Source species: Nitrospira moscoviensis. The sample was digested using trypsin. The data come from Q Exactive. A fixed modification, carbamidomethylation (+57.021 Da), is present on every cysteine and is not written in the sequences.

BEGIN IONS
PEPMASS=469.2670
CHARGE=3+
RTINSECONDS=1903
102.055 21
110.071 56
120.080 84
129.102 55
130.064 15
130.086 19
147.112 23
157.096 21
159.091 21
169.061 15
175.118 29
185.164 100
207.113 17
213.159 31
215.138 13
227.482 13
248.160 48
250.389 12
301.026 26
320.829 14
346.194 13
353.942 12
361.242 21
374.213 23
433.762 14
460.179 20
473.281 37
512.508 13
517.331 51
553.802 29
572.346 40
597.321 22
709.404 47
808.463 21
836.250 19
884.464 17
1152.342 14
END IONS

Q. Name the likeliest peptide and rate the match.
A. LVSPSNVHVVGAAR
Match confidence: almost certain
Other candidates: -

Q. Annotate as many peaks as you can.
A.
y1 175.118
y4 374.213
y5 473.281
y6 572.346
y7 709.404
y11++ 553.802
y12++ 597.321
b2 213.159
a2 185.164
int VG-CO 129.102
int VG 157.096
immonium H 110.071

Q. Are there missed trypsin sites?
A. Missed cleavages: none.

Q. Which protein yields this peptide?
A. FlgO domain-containing protein (NITMOv2_1088, A0A0K2G9I6), residues 144 to 157.